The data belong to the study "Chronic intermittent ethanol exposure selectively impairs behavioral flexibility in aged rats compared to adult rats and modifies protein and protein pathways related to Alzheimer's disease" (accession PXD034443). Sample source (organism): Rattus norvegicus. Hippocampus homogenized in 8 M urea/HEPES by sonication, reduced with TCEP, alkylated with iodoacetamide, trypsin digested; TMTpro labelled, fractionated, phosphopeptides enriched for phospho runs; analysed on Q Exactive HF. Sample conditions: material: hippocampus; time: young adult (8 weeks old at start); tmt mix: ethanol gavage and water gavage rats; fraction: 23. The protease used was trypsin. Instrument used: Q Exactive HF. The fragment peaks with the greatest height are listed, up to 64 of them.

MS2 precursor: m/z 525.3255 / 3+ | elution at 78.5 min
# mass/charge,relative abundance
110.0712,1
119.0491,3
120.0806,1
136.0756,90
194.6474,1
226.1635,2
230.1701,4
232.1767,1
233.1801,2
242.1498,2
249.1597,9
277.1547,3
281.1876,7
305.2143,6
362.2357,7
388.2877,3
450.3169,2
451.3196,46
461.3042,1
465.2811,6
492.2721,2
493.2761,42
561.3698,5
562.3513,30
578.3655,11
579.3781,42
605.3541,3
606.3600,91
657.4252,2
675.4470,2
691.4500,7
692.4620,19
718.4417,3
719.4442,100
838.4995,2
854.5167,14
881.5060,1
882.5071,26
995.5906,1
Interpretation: (+304.21)-GMILYLQK(+304.21) (99%)
Modified residues: a TMTpro tag on the N-terminus and a TMTpro tag on K8; Formula: C61[13C]14H126N12[15N]4O17S; Calculated monoisotopic mass: 1572.9559 Da; Mass error: -0.8 ppm; Cleavages seen: 7 of 7; Precursor neutral mass: 1572.955 Da; Residues whose order the peaks leave open: none
Marked peaks: 719.44 [b4] | 606.36 [b3] | 136.08 [immonium Y] | 451.32 [y1] | 579.38 [y2] | 493.28 [b2] | 562.35 [y2-NH3] | 882.51 [b5] | 692.46 [y3] | 854.52 [a5] | 578.37 [a3] | 249.16 [internal-LY-CO] | 362.24 [b1] | 691.45 [a4] | 305.21 [tag ion] | 465.28 [a2] | 561.37 [y2-H2O] | 277.15 [internal-LY] | 242.15 [internal-LQ] | 226.16 [y1^2+] | 838.50 [y4-NH3] | 995.59 [b6]